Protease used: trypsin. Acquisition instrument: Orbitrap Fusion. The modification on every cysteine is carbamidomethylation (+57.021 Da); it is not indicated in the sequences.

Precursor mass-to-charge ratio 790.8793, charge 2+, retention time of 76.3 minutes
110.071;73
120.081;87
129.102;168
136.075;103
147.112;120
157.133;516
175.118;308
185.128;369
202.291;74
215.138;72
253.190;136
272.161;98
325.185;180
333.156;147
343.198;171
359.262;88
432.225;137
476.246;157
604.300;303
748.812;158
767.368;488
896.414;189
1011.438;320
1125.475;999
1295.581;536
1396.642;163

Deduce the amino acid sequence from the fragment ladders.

For precursor m/z 790.8793 and charge 2+: neutral mass 1579.744 Da.

y-ion series, C-terminus onward, starting at 19.018 (water plus a proton):
y1 175.118: +156.100 = R
y ion 476.246: +301.128 = an unassigned stretch
y ion 604.300: +128.054 = Q
y ion 767.368: +163.068 = Y
y ion 896.414: +129.046 = E
y ion 1011.438: +115.024 = D
y ion 1125.475: +114.037 = N
y ion 1295.581: +170.106 = a mass that would fit A + V, or G + L/I
y ion 1396.642: +101.061 = T
From the final y ion to the whole peptide (MH+): 184.11 = a mass that would fit A + L/I

The b ions, taken from the N-terminus, build up from a proton (1.007):
b2 185.128: +184.121 = a mass that would fit A + L/I
b4 343.198: +158.070 = a mass that would fit A + S, or G + T

b 343.198 plus y 1295.581 differs from the neutral mass plus two protons by 57.02 = G
b 343.198 plus y 1125.475 differs from the neutral mass plus two protons by 113.09 = L/I

Together the steps give (184.121 Da)TGLNDEYQ(301.128 Da)R, with each open stretch written as its mass. L is written for L/I.

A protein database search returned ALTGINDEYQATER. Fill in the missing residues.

The gap of 184.121 is AL, calculated 184.121.
The gap of 301.128 is ATE, calculated 301.127.
Total: 1579.748 Da calculated, 1579.744 Da from the precursor.

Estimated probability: 0.99
Fragment annotation: y1 at 175.118, y4 at 476.246, y5 at 604.300, y6 at 767.368, y7 at 896.414, y8 at 1011.438, y9 at 1125.475, y11 at 1295.581, y12 at 1396.642, b2 at 185.128, b4 at 343.198, b4-H2O at 325.185, a2 at 157.133, internal LT at 215.138, internal LTG at 272.161, immonium Y at 136.075